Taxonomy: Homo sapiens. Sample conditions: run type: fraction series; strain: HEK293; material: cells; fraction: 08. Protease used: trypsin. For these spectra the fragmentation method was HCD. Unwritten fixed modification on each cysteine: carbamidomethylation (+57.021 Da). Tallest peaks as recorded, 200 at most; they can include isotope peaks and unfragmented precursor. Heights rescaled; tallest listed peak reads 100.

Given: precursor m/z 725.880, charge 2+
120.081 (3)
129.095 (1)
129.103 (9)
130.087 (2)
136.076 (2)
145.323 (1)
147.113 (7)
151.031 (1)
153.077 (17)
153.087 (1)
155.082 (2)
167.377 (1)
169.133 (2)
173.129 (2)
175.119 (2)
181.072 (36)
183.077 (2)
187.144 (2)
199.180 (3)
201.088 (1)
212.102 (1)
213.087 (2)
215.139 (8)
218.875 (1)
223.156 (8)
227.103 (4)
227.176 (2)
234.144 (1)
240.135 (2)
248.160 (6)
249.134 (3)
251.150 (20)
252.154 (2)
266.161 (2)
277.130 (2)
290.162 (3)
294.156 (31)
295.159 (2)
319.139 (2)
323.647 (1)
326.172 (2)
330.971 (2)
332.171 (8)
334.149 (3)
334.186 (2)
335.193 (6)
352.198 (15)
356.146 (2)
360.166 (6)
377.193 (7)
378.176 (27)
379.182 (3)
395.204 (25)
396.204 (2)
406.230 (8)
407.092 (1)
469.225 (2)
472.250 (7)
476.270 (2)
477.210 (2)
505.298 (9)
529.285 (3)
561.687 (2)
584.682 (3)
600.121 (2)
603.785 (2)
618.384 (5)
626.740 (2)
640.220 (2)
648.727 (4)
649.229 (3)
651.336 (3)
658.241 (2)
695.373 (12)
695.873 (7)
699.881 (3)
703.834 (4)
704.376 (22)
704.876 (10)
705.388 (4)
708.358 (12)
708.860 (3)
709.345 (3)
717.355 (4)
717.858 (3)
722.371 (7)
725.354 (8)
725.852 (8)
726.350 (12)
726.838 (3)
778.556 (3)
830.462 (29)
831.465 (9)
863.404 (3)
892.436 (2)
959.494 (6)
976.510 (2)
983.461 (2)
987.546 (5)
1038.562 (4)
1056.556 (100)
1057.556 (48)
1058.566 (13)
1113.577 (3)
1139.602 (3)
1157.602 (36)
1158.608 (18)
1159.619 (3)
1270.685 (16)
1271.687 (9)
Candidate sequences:
#1 [+43.0058]-HLTPEPDIVASTK, probability 0.99
Molecular formula: C63H103N17O22; Theoretical neutral mass: 1449.7464 Da; Matched intensity: 59%; Bonds covered: 10 of 12; From protein: WD repeat-containing protein 44 (WDR44, Q5JSH3); Species: Homo sapiens; Order taken from the database: P4-E5, P6-D7
Peak labels:
- 129.103: y1-18
- 130.087: y1-17
- 147.113: y1
- 153.077: a1
- 181.072: b1
- 187.144: LT-28 internal
- 213.087: PD internal
- 215.139: LT internal
- 227.103: PE internal
- 248.160: y2
- 266.161: a2
- 294.156: b2
- 295.159: b2+i
- 326.172: PDI internal
- 335.193: y3
- 377.193: b3-18
- 395.204: b3
- 396.204: b3+i
- 406.230: y4
- 505.298: y5
- 618.384: y6
- 651.336: PEPDIV internal
- 830.462: y8
- 831.465: y8+i
- 1056.556: y10
- 1057.556: y10+i
- 1058.566: y10+2i
- 1139.602: y11-18
- 1157.602: y11
- 1158.608: y11+i
- 1159.619: y11+2i
- 1270.685: y12
- 1271.687: y12+i